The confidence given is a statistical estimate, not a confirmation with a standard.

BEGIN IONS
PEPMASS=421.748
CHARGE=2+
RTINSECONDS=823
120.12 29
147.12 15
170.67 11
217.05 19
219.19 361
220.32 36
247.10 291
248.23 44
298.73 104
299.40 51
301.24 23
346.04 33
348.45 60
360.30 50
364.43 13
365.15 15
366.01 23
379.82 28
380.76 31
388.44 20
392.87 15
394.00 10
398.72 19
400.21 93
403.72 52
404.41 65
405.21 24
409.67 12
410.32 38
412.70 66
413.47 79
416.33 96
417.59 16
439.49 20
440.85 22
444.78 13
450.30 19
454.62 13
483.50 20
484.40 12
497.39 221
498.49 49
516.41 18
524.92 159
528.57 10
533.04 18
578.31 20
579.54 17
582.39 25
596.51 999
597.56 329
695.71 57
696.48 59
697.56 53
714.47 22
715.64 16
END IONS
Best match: FVVHNVK (prob. 0.99)
Modified residues: none
Calculated mass: 841.4810 Da
Share of listed intensity explained: 63%
Backbone bonds with an ion: 5 of 6
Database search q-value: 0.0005
Precursor neutral mass: 841.481 Da
Residues whose order the peaks leave open: N5-V6
Interpreted peaks:
360.30: y3
497.39: y4
596.51: y5
298.73: y5^2
348.45: y6^2
247.10: b2
483.50: b4
696.48: b6
219.19: a2
498.49: y4 iso1
597.56: y5 iso1

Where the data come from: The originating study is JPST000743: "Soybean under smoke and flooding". Experimental condition: organism: Glycine max. Peptides were produced with trypsin as the protease. Instrument used: LTQ Orbitrap. The fragment scans are low resolution (about ±0.5 m/z).